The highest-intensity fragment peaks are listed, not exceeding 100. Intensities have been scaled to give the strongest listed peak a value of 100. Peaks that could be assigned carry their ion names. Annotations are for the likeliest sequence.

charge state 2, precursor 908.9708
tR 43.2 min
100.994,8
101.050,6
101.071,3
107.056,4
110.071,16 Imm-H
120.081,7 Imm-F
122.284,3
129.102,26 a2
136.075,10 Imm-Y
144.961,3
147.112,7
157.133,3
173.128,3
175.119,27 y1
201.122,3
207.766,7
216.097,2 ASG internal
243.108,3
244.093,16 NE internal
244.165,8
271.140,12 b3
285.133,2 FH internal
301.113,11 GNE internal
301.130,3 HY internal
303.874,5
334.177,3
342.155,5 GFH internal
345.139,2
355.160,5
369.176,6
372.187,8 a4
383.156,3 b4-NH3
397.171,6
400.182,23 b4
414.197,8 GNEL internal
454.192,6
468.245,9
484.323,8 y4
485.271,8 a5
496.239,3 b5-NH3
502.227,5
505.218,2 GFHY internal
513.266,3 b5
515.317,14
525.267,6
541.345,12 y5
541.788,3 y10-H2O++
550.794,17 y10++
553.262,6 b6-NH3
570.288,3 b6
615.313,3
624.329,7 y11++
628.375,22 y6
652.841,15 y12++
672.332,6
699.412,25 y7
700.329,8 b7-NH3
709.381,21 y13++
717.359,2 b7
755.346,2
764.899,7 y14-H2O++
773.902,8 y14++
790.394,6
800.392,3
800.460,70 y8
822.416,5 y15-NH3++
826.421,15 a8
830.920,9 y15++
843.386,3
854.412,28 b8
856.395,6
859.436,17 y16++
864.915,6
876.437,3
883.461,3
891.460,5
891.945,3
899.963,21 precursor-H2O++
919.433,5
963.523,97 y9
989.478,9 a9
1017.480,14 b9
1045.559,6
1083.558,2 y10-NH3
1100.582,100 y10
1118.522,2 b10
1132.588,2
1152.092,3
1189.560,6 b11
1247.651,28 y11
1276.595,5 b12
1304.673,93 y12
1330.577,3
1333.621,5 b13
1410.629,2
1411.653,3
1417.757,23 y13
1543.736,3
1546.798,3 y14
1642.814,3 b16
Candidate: VGNELGFHYTASGPLVR
Est. probability: 99%
PTMs: none | Molecular formula: C82H125N23O24 | Error: +0.1 ppm | Bond coverage: 14 of 16 | Source protein: Lipoyl synthase, mitochondrial (LIAS, O43766) | Taxon: Homo sapiens | Observed mass: 1815.927 Da

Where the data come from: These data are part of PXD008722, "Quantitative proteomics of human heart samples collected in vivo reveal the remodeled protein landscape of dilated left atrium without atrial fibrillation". Biological source: Homo sapiens. Sample details: material: right atrium biopsy; clinical group: mitral valve regurgitation; fraction: 3. The protease used was trypsin. Fragmentation: HCD; instrument: Q Exactive.